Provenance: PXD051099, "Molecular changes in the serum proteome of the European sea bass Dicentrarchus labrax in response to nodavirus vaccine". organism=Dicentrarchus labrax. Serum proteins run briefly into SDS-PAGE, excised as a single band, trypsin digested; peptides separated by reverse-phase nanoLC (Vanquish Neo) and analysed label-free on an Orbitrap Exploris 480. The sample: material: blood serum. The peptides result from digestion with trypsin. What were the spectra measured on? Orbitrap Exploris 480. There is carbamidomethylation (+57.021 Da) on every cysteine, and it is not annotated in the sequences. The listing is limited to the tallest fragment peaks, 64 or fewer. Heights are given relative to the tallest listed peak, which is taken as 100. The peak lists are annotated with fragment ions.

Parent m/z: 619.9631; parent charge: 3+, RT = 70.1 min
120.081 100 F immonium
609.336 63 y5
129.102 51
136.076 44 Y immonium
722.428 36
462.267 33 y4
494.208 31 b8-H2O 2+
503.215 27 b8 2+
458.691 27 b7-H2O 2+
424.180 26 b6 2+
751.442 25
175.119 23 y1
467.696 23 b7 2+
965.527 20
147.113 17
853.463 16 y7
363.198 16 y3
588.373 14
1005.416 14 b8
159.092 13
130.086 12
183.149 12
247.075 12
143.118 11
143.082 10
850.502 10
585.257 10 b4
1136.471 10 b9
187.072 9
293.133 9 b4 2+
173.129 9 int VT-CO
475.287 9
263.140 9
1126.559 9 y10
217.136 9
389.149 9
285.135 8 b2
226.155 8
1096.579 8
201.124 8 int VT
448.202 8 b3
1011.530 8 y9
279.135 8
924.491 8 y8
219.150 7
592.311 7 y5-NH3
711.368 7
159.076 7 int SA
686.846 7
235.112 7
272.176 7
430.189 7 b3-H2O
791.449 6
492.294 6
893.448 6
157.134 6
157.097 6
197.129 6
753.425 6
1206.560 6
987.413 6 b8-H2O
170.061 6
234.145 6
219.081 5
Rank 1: HFYHFDSAMLFVTSR (prob. 99%)
PTMs: none | Bond coverage: 12 of 14 | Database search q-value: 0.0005 | Precursor neutral mass: 1856.867 Da | Termini: one end was not made by the enzyme